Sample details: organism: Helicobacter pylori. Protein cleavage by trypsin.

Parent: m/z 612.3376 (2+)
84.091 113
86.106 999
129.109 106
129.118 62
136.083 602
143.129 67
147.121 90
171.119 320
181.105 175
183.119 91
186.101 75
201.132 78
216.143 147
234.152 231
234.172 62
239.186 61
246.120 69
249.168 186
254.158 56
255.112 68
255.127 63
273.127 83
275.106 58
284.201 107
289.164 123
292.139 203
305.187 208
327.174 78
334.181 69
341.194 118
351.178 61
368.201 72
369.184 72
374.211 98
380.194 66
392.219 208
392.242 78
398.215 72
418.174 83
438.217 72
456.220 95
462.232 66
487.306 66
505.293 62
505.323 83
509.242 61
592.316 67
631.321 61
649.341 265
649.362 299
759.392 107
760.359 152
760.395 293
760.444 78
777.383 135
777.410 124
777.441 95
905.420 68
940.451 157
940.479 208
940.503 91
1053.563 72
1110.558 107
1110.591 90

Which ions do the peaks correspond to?
305.187 y3
392.219 y4
505.293 y5
649.341 y7
777.410 y8
940.479 y9
1053.563 y10
1110.591 y11
284.201 b3
374.211 y4-H2O
759.392 y8-H2O
760.395 y8-NH3
462.232 y9-NH3^2
334.181 GLY internal

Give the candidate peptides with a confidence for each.
IGLYQGSLSASK, probability 0.99